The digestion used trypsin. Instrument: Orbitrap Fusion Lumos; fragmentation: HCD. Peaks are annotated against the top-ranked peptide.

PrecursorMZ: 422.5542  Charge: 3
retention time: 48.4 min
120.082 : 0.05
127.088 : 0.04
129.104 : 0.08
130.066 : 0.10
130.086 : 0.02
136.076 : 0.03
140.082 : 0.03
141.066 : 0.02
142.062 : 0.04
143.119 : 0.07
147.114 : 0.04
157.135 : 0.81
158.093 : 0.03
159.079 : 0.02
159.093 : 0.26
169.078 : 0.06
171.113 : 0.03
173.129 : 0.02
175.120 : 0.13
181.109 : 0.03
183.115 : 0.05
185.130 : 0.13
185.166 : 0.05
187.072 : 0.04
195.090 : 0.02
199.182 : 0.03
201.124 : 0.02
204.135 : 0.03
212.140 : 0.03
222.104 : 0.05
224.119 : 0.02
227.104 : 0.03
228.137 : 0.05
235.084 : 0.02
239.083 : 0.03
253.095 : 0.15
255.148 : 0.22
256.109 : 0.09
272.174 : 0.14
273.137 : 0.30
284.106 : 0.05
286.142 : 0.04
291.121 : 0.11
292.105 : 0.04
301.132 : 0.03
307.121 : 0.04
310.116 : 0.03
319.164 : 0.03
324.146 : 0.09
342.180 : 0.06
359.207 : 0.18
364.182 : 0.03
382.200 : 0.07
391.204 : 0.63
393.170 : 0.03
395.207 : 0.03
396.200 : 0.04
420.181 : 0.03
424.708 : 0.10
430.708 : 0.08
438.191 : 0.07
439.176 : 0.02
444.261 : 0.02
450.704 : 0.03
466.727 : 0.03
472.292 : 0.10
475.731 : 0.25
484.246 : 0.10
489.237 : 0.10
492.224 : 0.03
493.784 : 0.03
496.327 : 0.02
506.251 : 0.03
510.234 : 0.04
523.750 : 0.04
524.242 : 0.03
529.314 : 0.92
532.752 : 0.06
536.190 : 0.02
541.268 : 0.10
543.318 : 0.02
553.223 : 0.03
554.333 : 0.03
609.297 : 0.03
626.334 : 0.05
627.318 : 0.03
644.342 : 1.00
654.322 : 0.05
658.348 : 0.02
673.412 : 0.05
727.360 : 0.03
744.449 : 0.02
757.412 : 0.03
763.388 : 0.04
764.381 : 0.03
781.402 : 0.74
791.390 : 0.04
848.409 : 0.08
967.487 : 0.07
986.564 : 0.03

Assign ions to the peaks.
175.120	y1 +R
272.174	y2 +P
359.207	y3 +S
472.292	y4 +L
529.314	y5 +G
644.342	y6 +D
781.402	y7 +H
391.204	y7++
967.487	y8 +W
484.246	y8++
541.268	y9++ +N
185.130	b2 +AL
158.093	y1-NH3
255.148	y2-NH3
342.180	y3-NH3
228.137	y4-NH3++
626.334	y6-H2O
627.318	y6-NH3
763.388	y7-H2O
764.381	y7-NH3
382.200	y7-H2O++
475.731	y8-NH3++
532.752	y9-NH3++
157.135	a2
143.119	int. GL-CO
171.113	int. GL
173.129	int. LS-CO
183.115	int. LS-H2O
201.124	int. LS
253.095	int. HD
273.137	int. NW-CO
286.142	int. DGL
301.132	int. NW
310.116	int. HDG
324.146	int. WH
438.191	int. NWH
439.176	int. WHD
553.223	int. NWHD
159.093	imm. W

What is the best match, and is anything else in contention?
ALNWHDGLSPR (confidence 99%)

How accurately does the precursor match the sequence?
Taking 422.5510 as the calculated m/z, the error equals +7.5 ppm.

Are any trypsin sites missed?
No missed cleavages.

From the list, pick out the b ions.
b2.

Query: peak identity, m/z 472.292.
m/z 472.292 corresponds to y4, i.e. the last 4 residues (LSPR), charge 1+.